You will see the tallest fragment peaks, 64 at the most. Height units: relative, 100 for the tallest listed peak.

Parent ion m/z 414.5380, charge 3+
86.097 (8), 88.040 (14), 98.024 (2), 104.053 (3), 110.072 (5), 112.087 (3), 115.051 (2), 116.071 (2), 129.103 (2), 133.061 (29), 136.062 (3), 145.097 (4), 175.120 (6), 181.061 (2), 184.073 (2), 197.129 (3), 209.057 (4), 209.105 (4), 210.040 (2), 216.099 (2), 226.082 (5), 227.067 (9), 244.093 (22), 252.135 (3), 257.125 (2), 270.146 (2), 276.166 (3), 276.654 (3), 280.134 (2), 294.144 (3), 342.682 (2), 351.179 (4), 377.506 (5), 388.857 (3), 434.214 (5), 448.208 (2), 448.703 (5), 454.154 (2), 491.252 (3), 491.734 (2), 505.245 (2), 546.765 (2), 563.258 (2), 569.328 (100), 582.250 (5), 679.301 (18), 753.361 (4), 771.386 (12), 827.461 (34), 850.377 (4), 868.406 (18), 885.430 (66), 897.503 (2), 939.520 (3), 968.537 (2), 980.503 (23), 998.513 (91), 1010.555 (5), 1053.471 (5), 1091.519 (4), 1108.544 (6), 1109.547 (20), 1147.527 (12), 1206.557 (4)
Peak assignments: 86.097 = immonium L/I, 88.040 = a(1), 110.072 = immonium H, 112.087 = immonium R-NH3, 175.120 = y(1), 216.099 = a(2), 226.082 = b(2)-H2O, 227.067 = b(2)-NH3, 244.093 = b(2), 276.166 = y(2), 276.654 = y(4)-NH3++, 342.682 = y(5)++, 434.214 = y(7)-H2O++, 491.252 = y(8)-NH3++, 569.328 = y(4), 771.386 = y(6), 868.406 = y(7)-NH3, 885.430 = y(7), 980.503 = y(8)-H2O, 998.513 = y(8), 1109.547 = y(9)-NH3
Ranking:
  DQINSDHRTR (99%)
Mods: none
Precursor mass error: +1.1 ppm
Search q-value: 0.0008
From protein: Splicing factor 3A subunit 3 (SF3A3, Q12874)
Protein's organism: Homo sapiens
Precursor neutral mass: 1240.592 Da

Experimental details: The sample originates from Homo sapiens. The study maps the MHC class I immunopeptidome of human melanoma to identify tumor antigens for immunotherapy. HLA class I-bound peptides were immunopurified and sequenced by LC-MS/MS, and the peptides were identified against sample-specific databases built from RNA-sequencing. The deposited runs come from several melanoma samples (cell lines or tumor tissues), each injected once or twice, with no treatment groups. Conditions of this sample: extract: MHC class I immunoprecipitated peptides. No enzymatic digestion preceded the measurement of these peptides. The experiment used orbitrap as its mass spectrometer.